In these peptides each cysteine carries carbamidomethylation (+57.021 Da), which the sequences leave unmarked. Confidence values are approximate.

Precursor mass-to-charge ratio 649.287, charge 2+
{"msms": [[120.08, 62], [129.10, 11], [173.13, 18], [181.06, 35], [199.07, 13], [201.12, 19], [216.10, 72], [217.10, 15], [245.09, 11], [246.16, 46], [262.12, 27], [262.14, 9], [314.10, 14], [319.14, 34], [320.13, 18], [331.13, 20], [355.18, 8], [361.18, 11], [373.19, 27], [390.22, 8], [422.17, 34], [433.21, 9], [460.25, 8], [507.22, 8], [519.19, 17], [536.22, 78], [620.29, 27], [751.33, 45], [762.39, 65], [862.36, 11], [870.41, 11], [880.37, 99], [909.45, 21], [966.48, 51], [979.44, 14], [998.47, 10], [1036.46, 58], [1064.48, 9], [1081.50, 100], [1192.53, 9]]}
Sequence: FNGVEMCVDAR, almost certain, 99%
Elemental formula: C53H84N16O18S2
Calculated monoisotopic mass: 1296.5591 Da
Matched intensity: 39%
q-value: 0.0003
From protein: Histone-lysine N-methyltransferase SETD5 (SETD5, Q9C0A6)
Residues: 331-341
Organism: Homo sapiens
Residues whose order the peaks leave open: F1-N2, A10-R11
Peak labels:
  120.08 Imm-F
  245.09 b2-NH3
  246.16 y2
  262.12 b2
  319.14 b3
  361.18 y3
  460.25 y4
  620.29 y5
  751.33 y6
  862.36 y7-H2O
  880.37 y7
  979.44 y8
  1036.46 y9

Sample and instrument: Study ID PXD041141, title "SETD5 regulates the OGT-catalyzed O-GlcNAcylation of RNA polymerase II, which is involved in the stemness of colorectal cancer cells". Taxon: Homo sapiens. Conditions of this sample: strain: HEK293T; material: cells, anti-FLAG immunoprecipitate (SETD5 gel band); genotype: Flag-SETD5 and OGT overexpression; treatment: Thiamet-G (OGA inhibitor); extract: anti-FLAG immunoprecipitation, in-gel tryptic digest. The protein sample was treated with trypsin for digestion. Acquisition details: instrument Orbitrap Fusion Lumos, fragmentation HCD.